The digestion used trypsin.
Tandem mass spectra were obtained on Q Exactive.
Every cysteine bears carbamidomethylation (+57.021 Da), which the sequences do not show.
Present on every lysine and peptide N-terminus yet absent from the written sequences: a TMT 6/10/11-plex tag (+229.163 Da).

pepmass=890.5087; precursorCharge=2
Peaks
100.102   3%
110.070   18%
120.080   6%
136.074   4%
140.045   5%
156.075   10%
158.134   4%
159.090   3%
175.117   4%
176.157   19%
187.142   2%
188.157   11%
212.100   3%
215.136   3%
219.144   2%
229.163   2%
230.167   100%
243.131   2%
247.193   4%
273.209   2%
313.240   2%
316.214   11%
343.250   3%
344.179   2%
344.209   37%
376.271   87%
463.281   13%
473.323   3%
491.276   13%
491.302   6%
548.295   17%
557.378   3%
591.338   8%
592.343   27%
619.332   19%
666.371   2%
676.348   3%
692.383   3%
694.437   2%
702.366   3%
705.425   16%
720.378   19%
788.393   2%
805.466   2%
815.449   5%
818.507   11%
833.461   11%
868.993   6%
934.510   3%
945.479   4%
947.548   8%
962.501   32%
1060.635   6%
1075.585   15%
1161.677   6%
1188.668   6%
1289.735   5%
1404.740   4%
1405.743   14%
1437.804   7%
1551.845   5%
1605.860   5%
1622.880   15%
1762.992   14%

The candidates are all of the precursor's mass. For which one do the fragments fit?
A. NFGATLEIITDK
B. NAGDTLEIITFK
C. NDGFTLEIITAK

Which one? A, NFGATLEIITDK. Matching the b and y ions to the spectrum gives 18 for A, 3 for B and 3 for C.

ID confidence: secure, 99%
Annotation:
- y1 +K, 376.271
- y2 +D, 491.302
- y3 +T, 592.343
- y4 +I, 705.425
- y5 +I, 818.507
- y6 +E, 947.548
- y7 +L, 1060.635
- y8 +T, 1161.677
- b1 +N, 344.209
- b2 +F, 491.276
- b3 +G, 548.295
- b4 +A, 619.332
- b5 +T, 720.378
- b6 +L, 833.461
- b7 +E, 962.501
- b8 +I, 1075.585
- b9 +I, 1188.668
- b11 +TD, 1404.740
- b5-H2O, 702.366
- b6-H2O, 815.449
- b7-NH3, 945.479
- a1, 316.214
- a2, 463.281
- a4, 591.338
- a5, 692.383
- a6, 805.466
- a7, 934.510
- int(TL-CO), 187.142
- int(TL), 215.136
- int(LE), 243.131
- int(TLE), 344.179
- immonium F, 120.080
- whole tag, 230.167